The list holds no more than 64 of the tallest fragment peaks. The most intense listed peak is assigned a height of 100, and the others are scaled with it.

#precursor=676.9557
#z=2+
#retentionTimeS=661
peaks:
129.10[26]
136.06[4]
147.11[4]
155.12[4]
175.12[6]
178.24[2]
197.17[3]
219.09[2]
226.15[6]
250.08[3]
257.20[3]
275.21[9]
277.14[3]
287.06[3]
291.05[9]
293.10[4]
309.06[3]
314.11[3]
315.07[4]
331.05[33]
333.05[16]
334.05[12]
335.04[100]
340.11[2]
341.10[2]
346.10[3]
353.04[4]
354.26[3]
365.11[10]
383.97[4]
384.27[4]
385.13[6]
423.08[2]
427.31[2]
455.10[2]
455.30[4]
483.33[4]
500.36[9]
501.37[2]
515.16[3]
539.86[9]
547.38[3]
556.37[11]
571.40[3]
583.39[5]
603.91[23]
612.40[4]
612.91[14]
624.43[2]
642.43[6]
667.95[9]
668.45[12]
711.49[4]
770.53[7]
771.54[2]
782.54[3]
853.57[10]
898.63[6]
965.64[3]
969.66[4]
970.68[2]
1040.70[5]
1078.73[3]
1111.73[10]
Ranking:
  KIAAAKKAAPKKK - very high, 99%
PTMs: none
Molecular formula: C62H117N19O14
Calculated monoisotopic mass: 1351.9027 Da
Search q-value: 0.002
Source protein: Histone H1-like (LOC103518306, A0A1S3DH05)
Protein positions: 203-215
Taxon: Diaphorina citri
Stretches of unproven order: P10-K11
Marked peaks: y1-H2O 129.10, b12^2+ 603.91, y12^2+ 612.91, prec-NH3^2+ 668.45, y11^2+ 556.37, y11 1111.73, b9 853.57, y2 275.21, prec-H2O^2+ 667.95, y4 500.36, b11^2+ 539.86, y7 770.53, y6 642.43, y8 898.63, y10 1040.70, b6 583.39, y9 969.66, b5 455.30, b7 711.49, b4 384.27, y4-NH3 483.33, y1 147.11, b11 1078.73, y5 571.40, b8 782.54

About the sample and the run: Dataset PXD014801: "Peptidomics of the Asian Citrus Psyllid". Sample from Diaphorina citri. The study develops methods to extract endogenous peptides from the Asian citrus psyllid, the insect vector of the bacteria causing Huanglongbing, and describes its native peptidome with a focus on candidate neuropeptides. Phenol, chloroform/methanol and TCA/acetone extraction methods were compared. Prep note: protease digestion skipped. Note that the instrument was Orbitrap Fusion Lumos.